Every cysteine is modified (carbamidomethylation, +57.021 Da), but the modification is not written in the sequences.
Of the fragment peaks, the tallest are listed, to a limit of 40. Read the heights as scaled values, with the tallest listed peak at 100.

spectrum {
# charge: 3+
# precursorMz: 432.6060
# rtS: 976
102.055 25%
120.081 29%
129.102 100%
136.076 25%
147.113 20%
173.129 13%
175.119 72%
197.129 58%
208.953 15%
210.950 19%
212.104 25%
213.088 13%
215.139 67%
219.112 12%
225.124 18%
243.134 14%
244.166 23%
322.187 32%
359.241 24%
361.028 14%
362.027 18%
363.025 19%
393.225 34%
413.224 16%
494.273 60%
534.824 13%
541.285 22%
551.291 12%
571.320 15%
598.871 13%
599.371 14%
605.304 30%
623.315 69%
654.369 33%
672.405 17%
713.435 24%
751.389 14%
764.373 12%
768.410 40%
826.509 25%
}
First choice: VKEILALREPK (prob. 90%)
Precursor error: -0.8 ppm
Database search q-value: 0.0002
Protein's organism: Vibrio cholerae
Stretches of unproven order: E3-I4, A6-E9
Assignments:
y1-H2O+: 129.102
y7+: 826.509
imm E: 102.055
y6+: 713.435
y2+: 244.166
y1+: 147.113
y10++ isotope: 599.371
y9++: 534.824
y10++: 598.871

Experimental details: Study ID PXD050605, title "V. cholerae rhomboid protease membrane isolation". organism=Vibrio cholerae O1 biovar El Tor str. N16961. Sample conditions: strain: N16961; material: membrane fraction; fraction: gel band 10. Protease used: trypsin. Note that the instrument was Orbitrap Fusion Lumos.